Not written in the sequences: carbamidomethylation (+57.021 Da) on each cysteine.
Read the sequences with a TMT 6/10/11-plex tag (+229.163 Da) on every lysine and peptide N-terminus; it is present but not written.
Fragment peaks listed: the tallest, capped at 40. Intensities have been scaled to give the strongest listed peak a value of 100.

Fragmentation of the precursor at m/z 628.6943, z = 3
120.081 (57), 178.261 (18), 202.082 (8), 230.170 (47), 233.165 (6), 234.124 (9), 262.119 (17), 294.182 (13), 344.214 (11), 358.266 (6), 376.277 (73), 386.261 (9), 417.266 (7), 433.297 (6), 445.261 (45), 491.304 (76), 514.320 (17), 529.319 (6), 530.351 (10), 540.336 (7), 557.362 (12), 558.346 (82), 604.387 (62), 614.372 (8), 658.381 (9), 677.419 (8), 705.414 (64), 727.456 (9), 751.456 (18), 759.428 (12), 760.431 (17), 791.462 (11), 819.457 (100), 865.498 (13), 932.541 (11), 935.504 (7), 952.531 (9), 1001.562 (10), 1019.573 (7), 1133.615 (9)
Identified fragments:
y1+ +K: 376.277
y2+ +D: 491.304
y3+ +L: 604.387
y4+ +F: 751.456
y5+ +N: 865.498
y6+ +S: 952.531
b1+ +N: 344.214
b2+ +T: 445.261
b3+ +L: 558.346
b4+ +F: 705.414
b5+ +N: 819.457
b6+ +L: 932.541
b7+ +S: 1019.573
b8+ +N: 1133.615
y1-H2O+: 358.266
y3-NH3++: 294.182
y6-NH3+: 935.504
b3-H2O+: 540.336
b7-H2O+: 1001.562
a2+: 417.266
a3+: 530.351
a4+: 677.419
a5+: 791.462
int SN: 202.082
int FN-CO: 234.124
int FN: 262.119
immonium F: 120.081
intact tag: 230.170
Sequences that fit: {"NTLFNLSNFLDK": "99%"}
Molecular formula: C81[13C]8H140N18[15N]2O24; Calculated monoisotopic mass: 1883.0558 Da; Precursor mass error: +2.8 ppm; Intensity explained: 86%; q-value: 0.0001; Precursor neutral mass: 1883.061 Da

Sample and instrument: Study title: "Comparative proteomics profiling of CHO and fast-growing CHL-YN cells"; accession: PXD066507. Source species: Cricetulus griseus. Sample conditions: tmt channels: CHO-K1-IgG cells, CHL-YN-IgG cells, lung tissue (triplicates); fraction: 24. Protease: trypsin. MS instrument: Orbitrap Fusion Lumos | fragmentation: HCD.